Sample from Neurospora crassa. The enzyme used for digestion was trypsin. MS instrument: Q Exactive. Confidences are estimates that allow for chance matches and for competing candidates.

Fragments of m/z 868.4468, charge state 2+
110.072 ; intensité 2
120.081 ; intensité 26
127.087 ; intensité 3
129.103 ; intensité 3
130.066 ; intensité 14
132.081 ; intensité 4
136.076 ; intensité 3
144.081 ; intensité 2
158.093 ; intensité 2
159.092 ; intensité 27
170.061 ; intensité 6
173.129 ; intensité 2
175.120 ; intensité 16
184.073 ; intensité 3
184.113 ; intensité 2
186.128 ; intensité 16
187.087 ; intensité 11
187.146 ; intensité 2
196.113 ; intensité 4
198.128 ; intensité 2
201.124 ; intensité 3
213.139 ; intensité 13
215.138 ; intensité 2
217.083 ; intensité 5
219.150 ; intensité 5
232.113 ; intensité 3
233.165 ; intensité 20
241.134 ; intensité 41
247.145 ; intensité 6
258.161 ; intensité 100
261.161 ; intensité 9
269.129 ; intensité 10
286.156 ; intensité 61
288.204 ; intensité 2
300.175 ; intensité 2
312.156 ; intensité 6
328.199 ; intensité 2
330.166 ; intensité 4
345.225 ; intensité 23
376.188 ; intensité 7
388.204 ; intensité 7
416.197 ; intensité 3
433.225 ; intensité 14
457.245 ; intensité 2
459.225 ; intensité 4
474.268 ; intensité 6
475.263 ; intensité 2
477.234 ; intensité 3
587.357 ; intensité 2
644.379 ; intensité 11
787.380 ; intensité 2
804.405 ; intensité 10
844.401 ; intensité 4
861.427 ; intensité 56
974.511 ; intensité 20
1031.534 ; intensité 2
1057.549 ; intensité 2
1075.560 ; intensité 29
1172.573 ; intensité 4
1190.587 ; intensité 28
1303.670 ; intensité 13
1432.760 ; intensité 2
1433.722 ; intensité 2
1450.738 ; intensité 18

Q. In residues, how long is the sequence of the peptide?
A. 15 residues.

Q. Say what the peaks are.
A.
y(1) +R 175.120
y(2) +L 288.204
y(3) +G 345.225
y(4) +E 474.268
y(5) +L 587.357
y(6) +G 644.379
y(7) +C(cam) 804.405
y(8) +G 861.427
y(9) +L 974.511
y(10) +T 1075.560
y(11) +D 1190.587
y(12) +L 1303.670
y(13) +F 1450.738
b(2) +WV 286.156
b(3) +F 433.225
y(1)-NH3 158.093
y(3)-NH3 328.199
y(4)-NH3 457.245
y(7)-NH3 787.380
y(8)-NH3 844.401
y(10)-H2O 1057.549
y(11)-H2O 1172.573
y(13)-NH3 1433.722
a(2) 258.161
int TL-CO 187.146
int TL 215.138
int DT 217.083
int VF-CO 219.150
int FL-CO 233.165
int VF 247.145
int FL 261.161
int LDT-H2O 312.156
int LDT 330.166
int FLD 376.188
int FLDT 477.234
F immonium 120.081
W immonium 159.092

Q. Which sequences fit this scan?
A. WVFLDTLGC(cam)GLEGLR (confident)

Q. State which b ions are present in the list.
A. b2 and b3.

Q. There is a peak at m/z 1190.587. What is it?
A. The ion y(11) gives the peak at m/z 1190.587; it corresponds to the last 11 residues (DTLGCGLEGLR), charge 1+.